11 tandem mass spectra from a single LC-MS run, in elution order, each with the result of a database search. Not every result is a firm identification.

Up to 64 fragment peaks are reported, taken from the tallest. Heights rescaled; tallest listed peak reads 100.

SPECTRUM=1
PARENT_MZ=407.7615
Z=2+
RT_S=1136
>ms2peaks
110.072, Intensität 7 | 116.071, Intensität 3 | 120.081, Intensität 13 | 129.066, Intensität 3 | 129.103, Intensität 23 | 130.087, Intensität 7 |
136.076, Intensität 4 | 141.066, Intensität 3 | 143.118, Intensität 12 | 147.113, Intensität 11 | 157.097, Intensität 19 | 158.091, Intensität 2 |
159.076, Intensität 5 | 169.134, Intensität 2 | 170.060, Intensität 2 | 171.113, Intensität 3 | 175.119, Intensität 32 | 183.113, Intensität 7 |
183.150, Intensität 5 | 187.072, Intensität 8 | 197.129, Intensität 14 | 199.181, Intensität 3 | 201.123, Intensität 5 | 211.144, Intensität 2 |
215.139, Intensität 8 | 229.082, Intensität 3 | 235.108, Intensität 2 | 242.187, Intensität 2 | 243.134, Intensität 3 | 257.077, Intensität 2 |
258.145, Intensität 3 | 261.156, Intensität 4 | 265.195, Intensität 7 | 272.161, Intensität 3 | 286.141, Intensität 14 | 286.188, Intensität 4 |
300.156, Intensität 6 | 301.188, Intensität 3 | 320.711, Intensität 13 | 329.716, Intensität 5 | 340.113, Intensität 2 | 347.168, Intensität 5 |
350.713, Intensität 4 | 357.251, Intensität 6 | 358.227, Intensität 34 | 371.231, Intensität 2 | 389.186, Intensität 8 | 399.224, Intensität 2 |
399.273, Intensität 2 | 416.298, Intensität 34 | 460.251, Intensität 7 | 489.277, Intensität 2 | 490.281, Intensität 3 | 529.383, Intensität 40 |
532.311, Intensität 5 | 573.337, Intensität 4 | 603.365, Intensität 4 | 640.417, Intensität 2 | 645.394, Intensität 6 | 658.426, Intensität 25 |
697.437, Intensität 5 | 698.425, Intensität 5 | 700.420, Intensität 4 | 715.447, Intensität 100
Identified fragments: y(1)-H2O 129.103 | y(1)-NH3 130.087 | a(2) 143.118 | y(1) 147.113 | internal-AD-CO 159.076 | b(2) 171.113 | internal-AD 187.072 | y(2)-H2O 242.187 | a(3) 258.145 | y(4)^2+ 265.195 | b(3) 286.141 | internal-ADL 300.156 | y(6)^2+ 358.227 | a(4) 371.231 | b(4) 399.224 | y(3)-NH3 399.273 | y(3) 416.298 | y(4) 529.383 | y(6)-H2O 697.437 | y(6)-NH3 698.425 | y(6) 715.447
Peptide candidates:
  VADLRLK (0.45)
  something else (0.55)
Measured neutral mass: 813.508 Da

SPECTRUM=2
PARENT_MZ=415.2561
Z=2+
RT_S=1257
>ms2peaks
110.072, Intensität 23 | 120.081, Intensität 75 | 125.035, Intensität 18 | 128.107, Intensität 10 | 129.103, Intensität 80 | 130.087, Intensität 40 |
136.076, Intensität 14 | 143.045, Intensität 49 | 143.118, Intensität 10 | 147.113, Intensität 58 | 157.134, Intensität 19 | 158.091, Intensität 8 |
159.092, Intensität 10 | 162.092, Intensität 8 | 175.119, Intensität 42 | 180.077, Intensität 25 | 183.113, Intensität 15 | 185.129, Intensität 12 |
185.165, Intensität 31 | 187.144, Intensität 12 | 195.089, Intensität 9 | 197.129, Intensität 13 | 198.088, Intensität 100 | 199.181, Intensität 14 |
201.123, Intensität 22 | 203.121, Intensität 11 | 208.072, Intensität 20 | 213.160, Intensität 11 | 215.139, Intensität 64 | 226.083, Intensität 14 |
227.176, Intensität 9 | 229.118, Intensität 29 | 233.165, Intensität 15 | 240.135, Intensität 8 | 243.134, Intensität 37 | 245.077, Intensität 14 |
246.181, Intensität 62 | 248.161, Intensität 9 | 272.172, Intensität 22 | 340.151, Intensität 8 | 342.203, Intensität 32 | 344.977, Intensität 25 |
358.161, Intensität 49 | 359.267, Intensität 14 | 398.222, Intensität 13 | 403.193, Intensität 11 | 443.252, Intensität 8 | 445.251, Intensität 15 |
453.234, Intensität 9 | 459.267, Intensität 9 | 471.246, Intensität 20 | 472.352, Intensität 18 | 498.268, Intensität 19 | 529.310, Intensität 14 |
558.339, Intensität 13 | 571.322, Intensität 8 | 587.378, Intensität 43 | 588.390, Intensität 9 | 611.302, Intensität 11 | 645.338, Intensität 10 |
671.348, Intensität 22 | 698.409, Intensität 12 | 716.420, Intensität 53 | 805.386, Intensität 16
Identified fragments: y(1)-H2O 129.103 | y(1)-NH3 130.087 | y(1) 147.113 | a(2) 215.139 | b(2) 243.134 | y(2) 246.181 | b(3)-H2O 340.151 | internal-DLI 342.203 | b(3) 358.161 | y(3) 359.267 | a(4) 443.252 | b(4)-H2O 453.234 | b(4) 471.246 | y(4) 472.352 | y(5) 587.378 | y(6)-H2O 698.409 | y(6) 716.420
Peptide candidates:
  LEDLIVK (0.90)
Explained intensity: 40%
Measured neutral mass: 828.498 Da
Order taken from the database: none

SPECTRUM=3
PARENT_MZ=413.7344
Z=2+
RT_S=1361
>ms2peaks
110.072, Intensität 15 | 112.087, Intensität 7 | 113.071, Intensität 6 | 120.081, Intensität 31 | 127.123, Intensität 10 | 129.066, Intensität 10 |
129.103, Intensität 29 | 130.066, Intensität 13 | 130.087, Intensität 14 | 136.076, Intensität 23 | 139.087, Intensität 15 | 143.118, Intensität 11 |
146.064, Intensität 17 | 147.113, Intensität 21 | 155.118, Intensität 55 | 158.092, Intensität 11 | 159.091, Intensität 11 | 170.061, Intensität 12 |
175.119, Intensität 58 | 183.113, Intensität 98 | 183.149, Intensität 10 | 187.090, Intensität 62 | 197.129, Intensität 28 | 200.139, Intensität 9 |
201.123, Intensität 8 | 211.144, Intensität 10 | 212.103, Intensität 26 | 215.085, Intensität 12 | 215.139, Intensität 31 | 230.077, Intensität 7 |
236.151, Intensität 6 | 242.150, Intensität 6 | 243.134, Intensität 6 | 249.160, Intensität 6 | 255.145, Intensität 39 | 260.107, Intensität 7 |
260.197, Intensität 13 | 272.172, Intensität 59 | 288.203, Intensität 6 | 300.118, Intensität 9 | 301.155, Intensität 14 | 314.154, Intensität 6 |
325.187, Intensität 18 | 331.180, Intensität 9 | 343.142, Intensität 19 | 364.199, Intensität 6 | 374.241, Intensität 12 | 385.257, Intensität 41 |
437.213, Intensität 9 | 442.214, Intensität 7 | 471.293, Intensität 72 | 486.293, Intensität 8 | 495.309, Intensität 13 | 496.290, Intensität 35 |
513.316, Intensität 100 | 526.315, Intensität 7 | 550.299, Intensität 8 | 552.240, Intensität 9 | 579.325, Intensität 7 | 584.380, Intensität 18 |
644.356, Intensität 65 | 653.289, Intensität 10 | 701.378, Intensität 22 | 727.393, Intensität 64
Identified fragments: immonium R-NH3 112.087 | a(2) 155.118 | y(1)-NH3 158.092 | y(1) 175.119 | b(2) 183.113 | internal-IP-CO 183.149 | internal-IP 211.144 | internal-QI 242.150 | y(2)-NH3 255.145 | internal-MQ 260.107 | y(2) 272.172 | b(3) 314.154 | y(3) 385.257 | b(4) 442.214 | y(4)-NH3 496.290 | y(4) 513.316 | y(5) 644.356 | y(6) 701.378
Peptide candidates:
  (+26.02)-VGMQIPR (0.85)
  something else (0.15)
Explained intensity: 45%
Measured neutral mass: 825.454 Da
Order taken from the database: none

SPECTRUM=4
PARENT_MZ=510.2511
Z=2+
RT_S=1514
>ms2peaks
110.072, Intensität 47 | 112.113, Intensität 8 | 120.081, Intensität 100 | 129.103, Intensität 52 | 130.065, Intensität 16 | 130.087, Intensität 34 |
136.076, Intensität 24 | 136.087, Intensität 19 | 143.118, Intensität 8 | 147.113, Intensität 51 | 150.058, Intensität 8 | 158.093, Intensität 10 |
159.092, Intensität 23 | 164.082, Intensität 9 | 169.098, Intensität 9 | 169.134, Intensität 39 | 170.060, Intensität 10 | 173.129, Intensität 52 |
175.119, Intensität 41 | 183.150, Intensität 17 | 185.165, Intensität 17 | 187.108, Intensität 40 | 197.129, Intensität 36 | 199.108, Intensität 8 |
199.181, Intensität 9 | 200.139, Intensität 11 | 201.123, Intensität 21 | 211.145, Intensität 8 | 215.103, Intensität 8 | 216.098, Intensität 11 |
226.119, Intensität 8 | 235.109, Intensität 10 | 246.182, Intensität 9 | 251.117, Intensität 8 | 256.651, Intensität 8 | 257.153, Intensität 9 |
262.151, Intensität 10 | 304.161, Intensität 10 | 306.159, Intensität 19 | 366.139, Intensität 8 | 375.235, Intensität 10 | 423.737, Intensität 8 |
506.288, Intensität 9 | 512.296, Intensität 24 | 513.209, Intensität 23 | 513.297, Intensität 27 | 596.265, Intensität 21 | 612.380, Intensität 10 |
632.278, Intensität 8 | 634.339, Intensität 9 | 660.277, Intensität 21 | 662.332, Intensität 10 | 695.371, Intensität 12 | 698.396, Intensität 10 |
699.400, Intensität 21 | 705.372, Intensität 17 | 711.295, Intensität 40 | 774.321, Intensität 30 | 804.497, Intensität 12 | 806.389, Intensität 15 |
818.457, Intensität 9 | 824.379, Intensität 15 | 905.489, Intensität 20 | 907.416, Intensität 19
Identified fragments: immonium H 110.072 | immonium F 120.081 | y(1)-H2O 129.103 | y(1)-NH3 130.087 | a(1) 136.087 | y(1) 147.113 | b(1) 164.082 | y(2) 246.182 | b(2) 251.117 | b(3) 366.139 | b(4) 513.209 | b(5) 660.277 | b(6) 774.321
Peptide candidates:
  (+26.02)-HSDFFNVK (0.80)
  something else (0.20)
Measured neutral mass: 1018.488 Da

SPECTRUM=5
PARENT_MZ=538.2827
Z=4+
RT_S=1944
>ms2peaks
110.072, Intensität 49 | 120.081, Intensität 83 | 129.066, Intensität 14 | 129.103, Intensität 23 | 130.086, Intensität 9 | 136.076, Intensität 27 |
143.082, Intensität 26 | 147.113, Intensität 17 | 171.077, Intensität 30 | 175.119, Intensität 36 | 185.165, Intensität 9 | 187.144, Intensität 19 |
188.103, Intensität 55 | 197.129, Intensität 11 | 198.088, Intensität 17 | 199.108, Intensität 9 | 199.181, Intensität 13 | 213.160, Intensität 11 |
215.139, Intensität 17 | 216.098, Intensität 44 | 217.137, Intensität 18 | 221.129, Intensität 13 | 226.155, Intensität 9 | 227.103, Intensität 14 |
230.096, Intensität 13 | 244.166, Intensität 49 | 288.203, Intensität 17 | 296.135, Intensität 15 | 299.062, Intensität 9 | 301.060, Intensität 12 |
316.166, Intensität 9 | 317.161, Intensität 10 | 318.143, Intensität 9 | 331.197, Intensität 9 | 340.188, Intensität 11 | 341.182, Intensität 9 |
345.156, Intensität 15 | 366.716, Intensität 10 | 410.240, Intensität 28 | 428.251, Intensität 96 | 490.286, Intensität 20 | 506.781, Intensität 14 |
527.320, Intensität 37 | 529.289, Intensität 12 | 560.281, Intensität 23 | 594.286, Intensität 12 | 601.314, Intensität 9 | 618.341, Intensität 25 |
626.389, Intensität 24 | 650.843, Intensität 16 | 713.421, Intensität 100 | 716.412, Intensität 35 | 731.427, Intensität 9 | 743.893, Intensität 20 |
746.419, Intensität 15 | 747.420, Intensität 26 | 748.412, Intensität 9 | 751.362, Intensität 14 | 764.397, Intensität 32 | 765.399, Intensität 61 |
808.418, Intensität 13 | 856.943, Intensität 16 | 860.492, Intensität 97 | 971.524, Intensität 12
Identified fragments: immonium H 110.072 | y(1) 175.119 | y(2) 288.203 | y(4) 490.286 | y(5)-NH3 601.314 | y(5) 618.341 | y(6) 731.427
Peptide candidates:
  KIHN(+0.98)ANPELTDGQIQAMLR (0.40)
  KIHNAN(+0.98)PELTDGQIQAMLR (0.35)
  something else (0.25)
The doubt is over which residue is modified.
Measured neutral mass: 2149.102 Da

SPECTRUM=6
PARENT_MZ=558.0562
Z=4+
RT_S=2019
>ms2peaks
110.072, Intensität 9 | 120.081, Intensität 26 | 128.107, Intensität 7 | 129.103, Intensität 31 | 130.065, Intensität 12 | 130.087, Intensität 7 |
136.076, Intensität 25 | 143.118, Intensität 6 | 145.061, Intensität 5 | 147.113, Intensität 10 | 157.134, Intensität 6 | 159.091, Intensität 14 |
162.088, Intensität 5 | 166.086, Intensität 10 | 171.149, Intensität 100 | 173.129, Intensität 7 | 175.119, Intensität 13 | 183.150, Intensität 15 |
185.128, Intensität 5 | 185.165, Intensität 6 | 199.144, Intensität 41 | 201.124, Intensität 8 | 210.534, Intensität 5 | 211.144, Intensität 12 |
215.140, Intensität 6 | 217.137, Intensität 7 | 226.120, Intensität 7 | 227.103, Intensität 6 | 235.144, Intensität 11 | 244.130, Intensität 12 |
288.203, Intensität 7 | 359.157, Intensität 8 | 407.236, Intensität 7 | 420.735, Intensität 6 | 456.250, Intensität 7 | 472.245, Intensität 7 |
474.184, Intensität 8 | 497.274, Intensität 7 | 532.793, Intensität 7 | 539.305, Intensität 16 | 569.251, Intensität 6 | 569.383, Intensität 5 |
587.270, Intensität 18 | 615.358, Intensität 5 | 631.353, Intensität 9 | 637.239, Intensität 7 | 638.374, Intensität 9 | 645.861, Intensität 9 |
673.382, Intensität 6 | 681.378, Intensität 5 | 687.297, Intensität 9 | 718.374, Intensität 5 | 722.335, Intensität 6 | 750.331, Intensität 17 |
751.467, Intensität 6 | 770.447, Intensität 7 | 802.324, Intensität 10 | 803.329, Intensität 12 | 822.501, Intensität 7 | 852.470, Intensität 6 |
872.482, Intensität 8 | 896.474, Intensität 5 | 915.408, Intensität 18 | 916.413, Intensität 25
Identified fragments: no ion series assigned
Peptide candidates: no reliable match
Measured neutral mass: 2228.196 Da

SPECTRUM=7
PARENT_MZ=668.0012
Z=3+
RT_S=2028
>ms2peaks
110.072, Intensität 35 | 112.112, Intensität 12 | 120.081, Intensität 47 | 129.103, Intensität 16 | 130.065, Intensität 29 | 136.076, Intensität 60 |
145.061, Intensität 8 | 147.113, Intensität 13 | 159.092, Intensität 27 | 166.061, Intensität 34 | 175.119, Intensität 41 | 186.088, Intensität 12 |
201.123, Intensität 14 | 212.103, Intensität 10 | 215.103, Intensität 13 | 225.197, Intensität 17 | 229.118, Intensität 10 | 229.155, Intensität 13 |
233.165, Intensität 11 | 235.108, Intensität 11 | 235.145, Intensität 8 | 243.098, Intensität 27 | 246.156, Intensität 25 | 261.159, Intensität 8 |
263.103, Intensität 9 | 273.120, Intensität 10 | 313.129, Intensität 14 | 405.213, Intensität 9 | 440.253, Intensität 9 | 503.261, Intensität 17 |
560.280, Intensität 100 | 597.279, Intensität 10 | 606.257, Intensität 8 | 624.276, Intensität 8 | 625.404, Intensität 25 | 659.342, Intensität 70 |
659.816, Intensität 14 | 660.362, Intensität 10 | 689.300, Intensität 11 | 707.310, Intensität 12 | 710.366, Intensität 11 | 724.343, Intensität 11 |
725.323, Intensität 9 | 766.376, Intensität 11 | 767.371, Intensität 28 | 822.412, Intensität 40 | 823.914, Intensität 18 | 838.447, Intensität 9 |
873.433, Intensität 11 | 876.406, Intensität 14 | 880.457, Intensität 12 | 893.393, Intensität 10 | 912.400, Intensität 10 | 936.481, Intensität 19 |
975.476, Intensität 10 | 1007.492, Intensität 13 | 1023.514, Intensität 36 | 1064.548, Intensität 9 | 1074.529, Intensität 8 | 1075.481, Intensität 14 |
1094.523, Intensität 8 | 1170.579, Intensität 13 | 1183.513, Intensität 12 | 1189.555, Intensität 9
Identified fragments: immonium H 110.072 | immonium F 120.081 | y(1) 175.119 | a(2) 215.103 | b(2) 243.098 | y(14)^2+ 767.371 | y(15)^2+ 823.914 | y(7) 880.457 | y(9) 1074.529 | y(10) 1189.555
Peptide candidates:
  (+42.01)-EALLSSAVDHGSDEVKFR (0.35)
  something else (0.65)
Measured neutral mass: 2000.982 Da

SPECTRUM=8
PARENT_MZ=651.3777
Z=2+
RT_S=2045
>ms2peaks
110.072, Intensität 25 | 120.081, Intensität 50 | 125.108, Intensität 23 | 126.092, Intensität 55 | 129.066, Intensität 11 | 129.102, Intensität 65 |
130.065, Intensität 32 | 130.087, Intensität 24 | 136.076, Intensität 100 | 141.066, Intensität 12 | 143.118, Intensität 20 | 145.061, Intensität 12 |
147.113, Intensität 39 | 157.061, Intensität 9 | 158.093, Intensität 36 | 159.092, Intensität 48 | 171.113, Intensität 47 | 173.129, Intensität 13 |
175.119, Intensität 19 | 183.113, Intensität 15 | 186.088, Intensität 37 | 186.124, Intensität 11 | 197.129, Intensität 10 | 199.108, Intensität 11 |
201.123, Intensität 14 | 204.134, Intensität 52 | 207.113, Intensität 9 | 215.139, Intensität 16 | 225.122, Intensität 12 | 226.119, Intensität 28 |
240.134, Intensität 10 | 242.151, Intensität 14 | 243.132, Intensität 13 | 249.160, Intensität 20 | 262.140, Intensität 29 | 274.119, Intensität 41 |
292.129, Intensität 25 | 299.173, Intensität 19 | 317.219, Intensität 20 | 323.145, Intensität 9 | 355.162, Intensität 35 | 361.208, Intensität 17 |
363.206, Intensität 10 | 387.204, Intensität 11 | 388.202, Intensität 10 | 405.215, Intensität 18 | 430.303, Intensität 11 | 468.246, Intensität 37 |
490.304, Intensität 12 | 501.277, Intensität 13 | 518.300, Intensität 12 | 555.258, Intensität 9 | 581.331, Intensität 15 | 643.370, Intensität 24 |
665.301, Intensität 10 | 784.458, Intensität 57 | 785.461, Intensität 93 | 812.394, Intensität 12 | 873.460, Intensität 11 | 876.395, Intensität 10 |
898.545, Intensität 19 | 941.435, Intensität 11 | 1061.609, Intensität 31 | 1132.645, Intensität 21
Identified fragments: y(1)-H2O 129.102 | y(1)-NH3 130.087 | immonium Y 136.076 | a(1) 143.118 | y(1) 147.113 | b(1) 171.113 | y(2)-H2O 186.124 | y(2) 204.134 | b(2)-NH3 225.122 | b(2) 242.151 | b(5)-H2O^2+ 299.173 | y(3) 317.219 | internal-PQE 355.162 | b(6)-H2O^2+ 363.206 | b(3)-H2O 387.204 | b(3) 405.215 | y(4) 430.303 | internal-LPQE 468.246 | a(4) 490.304 | b(4)-NH3 501.277 | b(4) 518.300 | internal-PQELL 581.331 | y(7) 784.458
Peptide candidates:
  (+42.01)-KAYLPQELLGK (0.85)
  something else (0.15)
Explained intensity: 42%
Measured neutral mass: 1300.741 Da
Order taken from the database: P5-E7

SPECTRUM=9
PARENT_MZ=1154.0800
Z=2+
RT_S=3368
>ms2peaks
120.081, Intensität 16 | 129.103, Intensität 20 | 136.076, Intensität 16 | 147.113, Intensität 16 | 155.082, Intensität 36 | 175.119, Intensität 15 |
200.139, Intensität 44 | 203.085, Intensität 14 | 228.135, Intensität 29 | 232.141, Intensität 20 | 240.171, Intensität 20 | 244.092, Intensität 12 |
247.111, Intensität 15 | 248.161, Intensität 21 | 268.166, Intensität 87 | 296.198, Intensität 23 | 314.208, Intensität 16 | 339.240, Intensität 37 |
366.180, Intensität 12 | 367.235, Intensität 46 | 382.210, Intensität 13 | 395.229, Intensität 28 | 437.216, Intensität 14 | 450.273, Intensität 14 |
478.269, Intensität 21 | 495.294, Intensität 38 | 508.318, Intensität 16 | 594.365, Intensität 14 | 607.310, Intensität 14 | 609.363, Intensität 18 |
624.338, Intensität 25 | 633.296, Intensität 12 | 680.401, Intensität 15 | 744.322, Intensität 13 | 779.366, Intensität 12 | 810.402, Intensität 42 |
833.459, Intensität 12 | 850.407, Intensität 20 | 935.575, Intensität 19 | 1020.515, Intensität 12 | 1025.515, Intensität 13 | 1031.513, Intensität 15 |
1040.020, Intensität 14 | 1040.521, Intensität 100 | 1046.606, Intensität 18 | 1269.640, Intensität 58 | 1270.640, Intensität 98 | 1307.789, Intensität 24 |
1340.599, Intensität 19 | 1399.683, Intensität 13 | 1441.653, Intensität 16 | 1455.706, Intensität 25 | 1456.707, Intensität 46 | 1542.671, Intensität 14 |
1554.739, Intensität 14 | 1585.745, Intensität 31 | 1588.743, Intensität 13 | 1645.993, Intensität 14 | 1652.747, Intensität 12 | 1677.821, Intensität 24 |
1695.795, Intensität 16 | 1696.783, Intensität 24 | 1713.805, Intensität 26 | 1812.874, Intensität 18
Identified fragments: no ion series assigned
Peptide candidates: unidentified
Measured neutral mass: 2306.145 Da

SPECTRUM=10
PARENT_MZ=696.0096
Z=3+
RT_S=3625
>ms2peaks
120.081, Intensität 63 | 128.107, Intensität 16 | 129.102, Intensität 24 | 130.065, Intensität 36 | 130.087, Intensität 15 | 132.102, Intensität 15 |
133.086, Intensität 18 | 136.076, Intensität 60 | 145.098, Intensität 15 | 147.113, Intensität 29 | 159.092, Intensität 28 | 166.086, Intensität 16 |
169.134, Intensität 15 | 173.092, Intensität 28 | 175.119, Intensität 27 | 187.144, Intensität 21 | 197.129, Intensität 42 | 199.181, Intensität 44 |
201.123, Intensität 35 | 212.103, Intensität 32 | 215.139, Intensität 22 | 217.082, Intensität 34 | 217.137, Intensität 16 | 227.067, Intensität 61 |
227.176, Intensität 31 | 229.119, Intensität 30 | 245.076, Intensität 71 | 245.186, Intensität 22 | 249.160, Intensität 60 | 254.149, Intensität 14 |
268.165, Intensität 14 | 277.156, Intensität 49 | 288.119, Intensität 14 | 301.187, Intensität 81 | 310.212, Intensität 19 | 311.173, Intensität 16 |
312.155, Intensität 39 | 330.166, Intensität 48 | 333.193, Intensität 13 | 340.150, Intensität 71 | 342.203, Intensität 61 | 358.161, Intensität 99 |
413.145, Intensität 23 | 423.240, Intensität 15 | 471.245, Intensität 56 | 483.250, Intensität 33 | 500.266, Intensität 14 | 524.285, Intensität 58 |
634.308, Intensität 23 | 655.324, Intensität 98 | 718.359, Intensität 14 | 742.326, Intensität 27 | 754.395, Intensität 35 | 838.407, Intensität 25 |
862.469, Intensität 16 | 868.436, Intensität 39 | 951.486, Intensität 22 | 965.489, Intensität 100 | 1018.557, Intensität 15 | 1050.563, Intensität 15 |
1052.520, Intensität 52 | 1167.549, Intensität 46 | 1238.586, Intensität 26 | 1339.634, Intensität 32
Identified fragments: immonium F 120.081 | immonium Y 136.076 | internal-TA-CO 145.098 | internal-TA 173.092 | y(1) 175.119 | internal-LT-CO 187.144 | internal-LT-H2O 197.129 | internal-II-CO 199.181 | internal-SI 201.123 | internal-PN 212.103 | internal-LT 215.139 | a(2) 217.082 | b(2)-H2O 227.067 | internal-II 227.176 | b(2) 245.076 | internal-IY-CO 249.160 | internal-IY 277.156 | internal-TAD 288.119 | internal-PNV 311.173 | a(3) 330.166 | b(3)-H2O 340.150 | b(3) 358.161 | y(3) 423.240 | b(4) 471.245 | y(8)^2+ 483.250 | y(4) 524.285 | b(5) 634.308 | y(5) 655.324 | y(6) 754.395 | y(7) 868.436 | y(8) 965.489 | y(9) 1052.520 | y(10) 1167.549 | y(11) 1238.586 | y(12) 1339.634
Peptide candidates:
  (+42.01)-DSIIYLTADSPNVMTTFR (0.85)
  something else (0.15)
Explained intensity: 69%
Measured neutral mass: 2085.007 Da
Order taken from the database: D1-S2, T16-F17

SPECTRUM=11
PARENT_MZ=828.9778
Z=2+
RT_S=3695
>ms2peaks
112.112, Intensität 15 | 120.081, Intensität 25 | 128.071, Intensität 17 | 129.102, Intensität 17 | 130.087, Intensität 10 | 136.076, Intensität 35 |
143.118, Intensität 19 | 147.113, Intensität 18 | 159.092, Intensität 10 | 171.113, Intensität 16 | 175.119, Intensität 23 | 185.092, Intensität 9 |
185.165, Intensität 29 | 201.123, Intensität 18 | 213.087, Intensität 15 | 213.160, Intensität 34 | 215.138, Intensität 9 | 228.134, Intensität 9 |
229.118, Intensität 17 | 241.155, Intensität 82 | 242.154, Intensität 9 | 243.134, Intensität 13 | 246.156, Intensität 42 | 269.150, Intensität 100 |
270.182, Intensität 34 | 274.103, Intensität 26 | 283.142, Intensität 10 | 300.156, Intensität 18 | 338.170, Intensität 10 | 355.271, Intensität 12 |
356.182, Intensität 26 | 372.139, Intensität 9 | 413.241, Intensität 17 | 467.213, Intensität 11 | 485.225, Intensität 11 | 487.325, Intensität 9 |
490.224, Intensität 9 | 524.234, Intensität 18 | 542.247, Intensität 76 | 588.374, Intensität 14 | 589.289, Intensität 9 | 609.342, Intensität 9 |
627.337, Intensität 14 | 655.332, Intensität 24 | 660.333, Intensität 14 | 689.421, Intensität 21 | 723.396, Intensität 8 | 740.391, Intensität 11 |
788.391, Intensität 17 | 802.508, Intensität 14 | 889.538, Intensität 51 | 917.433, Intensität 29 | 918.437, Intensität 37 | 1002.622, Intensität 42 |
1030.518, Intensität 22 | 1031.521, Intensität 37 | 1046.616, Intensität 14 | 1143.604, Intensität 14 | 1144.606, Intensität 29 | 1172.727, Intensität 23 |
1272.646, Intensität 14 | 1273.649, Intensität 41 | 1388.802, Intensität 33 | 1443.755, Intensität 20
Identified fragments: a(1) 112.112 | y(1)-H2O 129.102 | y(1)-NH3 130.087 | internal-GL-CO 143.118 | y(1) 147.113 | internal-GL 171.113 | internal-LV-CO 185.165 | internal-LS 201.123 | internal-LV 213.160 | internal-LT 215.138 | a(2) 241.155 | b(2) 269.150 | internal-SEG 274.103 | internal-EGL 300.156 | b(3)-H2O 338.170 | b(3) 356.182 | internal-EGLL 413.241 | b(4)-H2O 467.213 | b(4) 485.225 | y(4) 487.325 | b(5)-H2O 524.234 | b(5) 542.247 | y(5) 588.374 | a(6) 627.337 | b(6) 655.332 | y(6) 689.421 | y(7) 802.508 | y(8) 889.538 | y(9) 1002.622 | y(11) 1172.727 | y(13) 1388.802
Peptide candidates:
  (+26.02)-IESEGLLSLTTQLVK (0.85)
  something else (0.15)
Explained intensity: 57%
Measured neutral mass: 1655.941 Da
Order taken from the database: I1-E2, Q12-V14

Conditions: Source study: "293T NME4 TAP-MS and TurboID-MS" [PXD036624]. The sample comes from Homo sapiens. HEK293T cells stably expressing NME4 fused to an SFB triple tag or to TurboID were used. Interacting proteins were identified by tandem affinity purification-MS or by proximity biotinylation-MS, with two runs each. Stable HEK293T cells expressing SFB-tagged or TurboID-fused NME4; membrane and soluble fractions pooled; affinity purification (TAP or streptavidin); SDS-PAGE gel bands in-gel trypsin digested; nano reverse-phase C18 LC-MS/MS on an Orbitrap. Experimental condition: strain: HEK293T; material: cells; treatment: bait: NME4. Protease for the digest: trypsin. Which instrument and fragmentation? Q Exactive HF and HCD.